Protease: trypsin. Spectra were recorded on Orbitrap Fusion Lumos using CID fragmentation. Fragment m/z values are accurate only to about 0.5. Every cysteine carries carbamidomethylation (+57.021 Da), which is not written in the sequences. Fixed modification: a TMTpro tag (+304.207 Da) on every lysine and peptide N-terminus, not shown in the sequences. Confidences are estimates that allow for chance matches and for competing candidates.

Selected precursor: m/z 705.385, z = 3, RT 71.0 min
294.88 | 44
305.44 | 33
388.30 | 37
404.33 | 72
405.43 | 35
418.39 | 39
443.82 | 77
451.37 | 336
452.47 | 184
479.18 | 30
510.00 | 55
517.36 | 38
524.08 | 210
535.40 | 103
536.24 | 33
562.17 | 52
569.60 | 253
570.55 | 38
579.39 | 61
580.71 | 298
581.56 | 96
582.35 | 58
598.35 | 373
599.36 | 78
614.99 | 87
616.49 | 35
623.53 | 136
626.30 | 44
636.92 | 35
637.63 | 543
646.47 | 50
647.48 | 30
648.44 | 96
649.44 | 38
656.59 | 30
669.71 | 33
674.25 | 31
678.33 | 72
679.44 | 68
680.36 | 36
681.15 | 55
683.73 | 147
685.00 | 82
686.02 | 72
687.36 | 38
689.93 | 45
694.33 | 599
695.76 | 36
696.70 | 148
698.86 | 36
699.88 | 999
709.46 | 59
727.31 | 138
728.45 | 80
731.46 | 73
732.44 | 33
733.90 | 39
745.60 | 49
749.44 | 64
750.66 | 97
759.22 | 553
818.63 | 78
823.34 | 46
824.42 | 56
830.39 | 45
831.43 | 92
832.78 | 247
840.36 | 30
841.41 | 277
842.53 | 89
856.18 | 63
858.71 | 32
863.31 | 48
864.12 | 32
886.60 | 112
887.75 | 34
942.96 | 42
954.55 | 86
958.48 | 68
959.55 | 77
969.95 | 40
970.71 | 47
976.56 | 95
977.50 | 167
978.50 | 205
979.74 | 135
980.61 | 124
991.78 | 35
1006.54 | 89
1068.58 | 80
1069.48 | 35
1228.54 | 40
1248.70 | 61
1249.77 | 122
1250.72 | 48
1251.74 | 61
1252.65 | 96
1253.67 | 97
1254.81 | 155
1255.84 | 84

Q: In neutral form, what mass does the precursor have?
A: The calculation (m/z − 1.00728) × 3 returns 2113.133 Da.

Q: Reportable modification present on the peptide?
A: None.

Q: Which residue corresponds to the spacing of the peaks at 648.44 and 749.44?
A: Gap: 101.00 | Match: threonine (T) | Residue mass: 101.05

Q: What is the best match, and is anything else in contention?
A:
1) VMITHCNLNEFK | confident

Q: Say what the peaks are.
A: 694.33 b9^2; 759.22 b10^2; 637.63 b8^2; 598.35 y2; 451.37 y1; 580.71 b7^2; 841.41 y4; 832.78 b11^2; 524.08 b6^2; 683.73 y8^2; 727.31 y3; 886.60 b5; 535.40 b2; 648.44 b3; 842.53 y4 isotope; 614.99 y7^2; 954.55 y5; 728.45 y3 isotope; 1068.58 y6; 599.36 y2 isotope; 731.46 b4-H2O; 404.33 b1; 749.44 b4; 709.46 y3-H2O; 1228.54 y7; 733.90 y9^2; 649.44 b3 isotope; 517.36 b2-H2O; 1069.48 y6 isotope; 887.75 b5 isotope; 536.24 b2 isotope; 732.44 b4-H2O isotope